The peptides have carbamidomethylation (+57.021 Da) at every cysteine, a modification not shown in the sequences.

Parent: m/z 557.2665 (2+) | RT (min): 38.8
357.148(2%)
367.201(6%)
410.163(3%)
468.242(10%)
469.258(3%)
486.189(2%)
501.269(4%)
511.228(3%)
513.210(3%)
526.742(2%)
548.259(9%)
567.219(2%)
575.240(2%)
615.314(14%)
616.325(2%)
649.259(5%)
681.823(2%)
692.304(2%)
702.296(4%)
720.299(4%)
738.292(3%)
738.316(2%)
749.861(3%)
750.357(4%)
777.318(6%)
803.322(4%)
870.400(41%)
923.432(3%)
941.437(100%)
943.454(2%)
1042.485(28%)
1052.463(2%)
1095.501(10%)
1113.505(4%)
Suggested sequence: ATAN[Ammonia-loss]GTFTYGK (medium)
Assigned peaks:
357.148(2%) unknown
367.201(6%) y3+
410.163(3%) unknown
468.242(10%) y4+
469.258(3%) unknown
486.189(2%) unknown
501.269(4%) unknown
511.228(3%) unknown
513.210(3%) unknown
526.742(2%) unknown
548.259(9%) prec-H2O++
567.219(2%) unknown
575.240(2%) unknown
615.314(14%) y5+
616.325(2%) unknown
649.259(5%) unknown
681.823(2%) unknown
692.304(2%) unknown
702.296(4%) unknown
720.299(4%) unknown
738.292(3%) unknown
738.316(2%) unknown
749.861(3%) unknown
750.357(4%) unknown
777.318(6%) unknown
803.322(4%) unknown
870.400(41%) y8+
923.432(3%) y9-H2O+
941.437(100%) y9+
943.454(2%) unknown
1042.485(28%) y10+
1052.463(2%) unknown
1095.501(10%) unknown
1113.505(4%) unknown

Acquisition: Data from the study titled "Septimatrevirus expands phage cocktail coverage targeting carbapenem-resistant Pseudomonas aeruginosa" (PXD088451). Cleavage enzyme: trypsin. Mass spectrometer: timsTOF HT.